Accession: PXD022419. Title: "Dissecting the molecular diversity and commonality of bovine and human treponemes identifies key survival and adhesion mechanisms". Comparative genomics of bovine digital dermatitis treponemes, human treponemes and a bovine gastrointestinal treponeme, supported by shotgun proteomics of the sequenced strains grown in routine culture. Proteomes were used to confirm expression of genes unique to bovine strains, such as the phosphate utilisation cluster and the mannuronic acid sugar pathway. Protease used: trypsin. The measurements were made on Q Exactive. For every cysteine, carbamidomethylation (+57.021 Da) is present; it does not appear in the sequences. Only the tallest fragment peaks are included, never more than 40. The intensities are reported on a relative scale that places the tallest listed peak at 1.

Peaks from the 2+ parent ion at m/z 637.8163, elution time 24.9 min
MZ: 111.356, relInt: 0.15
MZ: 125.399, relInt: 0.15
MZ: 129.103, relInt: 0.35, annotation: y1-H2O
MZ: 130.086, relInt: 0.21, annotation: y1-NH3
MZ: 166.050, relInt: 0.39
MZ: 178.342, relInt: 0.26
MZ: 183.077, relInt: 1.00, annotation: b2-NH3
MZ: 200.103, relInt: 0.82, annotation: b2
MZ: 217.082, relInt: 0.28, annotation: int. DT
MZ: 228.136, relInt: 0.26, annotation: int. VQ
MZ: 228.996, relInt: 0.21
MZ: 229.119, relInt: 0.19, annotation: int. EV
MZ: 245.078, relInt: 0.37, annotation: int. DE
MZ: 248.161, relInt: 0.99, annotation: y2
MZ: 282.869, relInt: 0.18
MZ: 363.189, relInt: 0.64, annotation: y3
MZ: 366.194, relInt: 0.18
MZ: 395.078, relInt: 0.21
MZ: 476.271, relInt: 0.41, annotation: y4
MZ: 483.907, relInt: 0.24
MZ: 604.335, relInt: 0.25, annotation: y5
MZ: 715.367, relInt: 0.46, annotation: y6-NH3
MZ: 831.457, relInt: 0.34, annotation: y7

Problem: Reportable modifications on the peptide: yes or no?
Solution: No.

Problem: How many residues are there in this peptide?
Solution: 11 residues long.

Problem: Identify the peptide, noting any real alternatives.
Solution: AQDEVQQLDTK
Confidence: 0.99